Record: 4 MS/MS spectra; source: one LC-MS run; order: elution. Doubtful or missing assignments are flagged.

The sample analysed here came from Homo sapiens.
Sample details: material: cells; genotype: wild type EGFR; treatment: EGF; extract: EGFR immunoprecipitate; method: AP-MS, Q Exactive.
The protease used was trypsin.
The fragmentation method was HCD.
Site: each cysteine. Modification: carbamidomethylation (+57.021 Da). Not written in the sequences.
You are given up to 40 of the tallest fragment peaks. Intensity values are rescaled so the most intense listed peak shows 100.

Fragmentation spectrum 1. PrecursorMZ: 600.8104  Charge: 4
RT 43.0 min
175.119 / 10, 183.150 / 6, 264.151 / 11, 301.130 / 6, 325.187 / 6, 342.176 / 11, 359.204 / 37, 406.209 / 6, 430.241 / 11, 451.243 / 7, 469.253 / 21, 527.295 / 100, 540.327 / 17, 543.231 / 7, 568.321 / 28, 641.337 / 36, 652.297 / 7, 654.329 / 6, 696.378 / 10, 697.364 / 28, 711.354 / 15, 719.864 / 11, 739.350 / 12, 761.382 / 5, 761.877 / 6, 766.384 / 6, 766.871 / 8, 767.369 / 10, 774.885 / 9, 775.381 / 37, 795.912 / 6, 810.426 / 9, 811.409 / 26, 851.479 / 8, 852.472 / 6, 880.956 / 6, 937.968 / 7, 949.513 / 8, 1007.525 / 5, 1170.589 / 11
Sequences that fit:
#1 RPAGSVQN[+0.9840]PVYHNQPLNPAPSR - 70%
#2 RPAGSVQ[+0.9840]NPVYHNQPLNPAPSR - 30%
The peaks do not settle the modification site.
Source protein: Epidermal growth factor receptor (EGFR, P00533)
Observed mass: 2399.212 Da
Assigned peaks (best match): 527.30 [y5]; 359.20 [y3]; 775.38 [b14++]; 641.34 [y6]; 568.32 [b6]; 811.41 [b8]; 469.25 [b5]; 540.33 [a6]; 711.35 [b13++]; 739.35 [internal PVYHNQ]; 342.18 [y3-NH3]; 1170.59 [b11]; 264.15 [y5++]; 430.24 [y4]; 767.37 [b14-NH3++ isotope]; 696.38 [b7]; 175.12 [y1]; 766.87 [b14-NH3++]; 851.48 [y8]; 543.23 [internal YHNQ]; 451.24 [b5-H2O]; 325.19 [internal PLN]; 301.13 [internal YH]; 406.21 [b8++]; 654.33 [b12++]; 1007.53 [b10]

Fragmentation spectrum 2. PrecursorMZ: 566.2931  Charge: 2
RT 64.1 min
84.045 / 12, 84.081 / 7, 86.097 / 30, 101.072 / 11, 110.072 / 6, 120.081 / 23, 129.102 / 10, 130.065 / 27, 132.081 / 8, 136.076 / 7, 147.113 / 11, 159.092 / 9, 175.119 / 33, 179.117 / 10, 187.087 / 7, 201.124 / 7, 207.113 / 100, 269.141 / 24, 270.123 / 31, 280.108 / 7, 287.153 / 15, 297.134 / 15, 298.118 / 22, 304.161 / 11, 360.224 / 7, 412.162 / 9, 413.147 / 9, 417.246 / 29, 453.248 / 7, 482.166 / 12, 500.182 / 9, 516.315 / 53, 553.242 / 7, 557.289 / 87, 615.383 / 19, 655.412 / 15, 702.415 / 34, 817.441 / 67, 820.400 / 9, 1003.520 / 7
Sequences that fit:
#1 QWDSVVLER - 99%
PTMs: none
Intensity explained: 58%
Source protein: Protein pelota homolog (PELO, Q9BRX2)
Observed mass: 1130.572 Da
Assigned peaks: 557.29 [prec-H2O++]; 817.44 [y7]; 516.32 [y4]; 702.42 [y6]; 175.12 [y1]; 86.10 [imm(L/I)]; 417.25 [y3]; 298.12 [b2-NH3]; 615.38 [y5]; 287.15 [a2]; 297.13 [b2-H2O]; 84.05 [imm(E-H2O)]; 101.07 [a1]; 304.16 [y2]; 413.15 [b3-NH3]; 412.16 [b3-H2O]; 159.09 [imm(W)]; 500.18 [b4-NH3]; 1003.52 [y8]

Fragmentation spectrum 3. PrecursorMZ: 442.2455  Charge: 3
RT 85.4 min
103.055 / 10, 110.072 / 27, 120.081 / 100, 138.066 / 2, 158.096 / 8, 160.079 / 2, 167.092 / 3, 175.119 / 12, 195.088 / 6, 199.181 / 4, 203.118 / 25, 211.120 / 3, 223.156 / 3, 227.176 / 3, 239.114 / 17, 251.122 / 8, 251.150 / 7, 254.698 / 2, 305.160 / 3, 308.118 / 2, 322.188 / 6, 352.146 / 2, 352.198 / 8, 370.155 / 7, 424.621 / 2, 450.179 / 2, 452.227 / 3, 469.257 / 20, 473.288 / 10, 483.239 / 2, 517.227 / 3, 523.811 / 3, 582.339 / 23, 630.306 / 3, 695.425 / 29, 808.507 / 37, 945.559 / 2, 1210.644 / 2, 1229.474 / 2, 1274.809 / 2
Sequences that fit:
#1 FMTHLILFFR - 99%
PTMs: none
Intensity explained: 83%
Source protein: Nuclear pore complex protein Nup107 (NUP107, P57740)
Observed mass: 1323.715 Da
Assigned peaks: 120.08 [imm(F)]; 808.51 [y6]; 695.43 [y5]; 110.07 [imm(H)]; 582.34 [y4]; 469.26 [y3]; 239.11 [internal TH]; 175.12 [y1]; 473.29 [y7++]; 251.12 [a2]; 352.20 [internal THL]; 251.15 [internal HL]; 370.16 [internal MTH]; 322.19 [y2]; 199.18 [internal LI-CO]; 452.23 [y3-NH3]; 223.16 [internal HL-CO]; 305.16 [y2-NH3]; 517.23 [b4]; 211.12 [internal TH-CO]; 227.18 [internal LI]; 630.31 [b5]; 523.81 [y8++]; 483.24 [internal MTHL]; 945.56 [y7]; 352.15 [internal MTH-H2O]

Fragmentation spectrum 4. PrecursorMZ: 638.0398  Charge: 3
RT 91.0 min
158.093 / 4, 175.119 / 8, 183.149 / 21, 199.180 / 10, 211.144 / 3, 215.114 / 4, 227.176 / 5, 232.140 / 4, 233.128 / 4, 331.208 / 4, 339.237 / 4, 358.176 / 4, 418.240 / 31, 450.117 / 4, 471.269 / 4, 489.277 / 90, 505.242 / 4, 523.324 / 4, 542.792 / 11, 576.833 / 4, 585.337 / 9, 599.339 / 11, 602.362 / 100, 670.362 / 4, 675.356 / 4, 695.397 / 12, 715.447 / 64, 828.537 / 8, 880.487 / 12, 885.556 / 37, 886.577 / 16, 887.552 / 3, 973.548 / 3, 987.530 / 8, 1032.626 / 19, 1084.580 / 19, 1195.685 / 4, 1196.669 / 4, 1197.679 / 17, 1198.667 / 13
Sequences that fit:
#1 PIKPSPPYFGLLLASVGR - 99%
PTMs: none
Intensity explained: 89%
Source protein: CTP synthase 1 (CTPS1, P17812)
Observed mass: 1911.098 Da
Assigned peaks: 602.36 [y6]; 489.28 [y5]; 715.45 [y7]; 885.56 [y9]; 418.24 [y4]; 183.15 [a2]; 1084.58 [b10]; 1032.63 [y10]; 1197.68 [b11]; 880.49 [b8]; 695.40 [y13++]; 599.34 [b11++]; 542.79 [b10++]; 199.18 [internal LL-CO]; 585.34 [y6-NH3]; 175.12 [y1]; 828.54 [y8]; 227.18 [internal LL]; 505.24 [internal PPYF]; 1195.69 [y11]; 331.21 [y3]; 215.11 [y2-NH3]; 523.32 [b5]; 471.27 [y5-H2O]; 232.14 [y2]; 358.18 [internal PPY]; 158.09 [y1-NH3]; 339.24 [b3]; 211.14 [b2]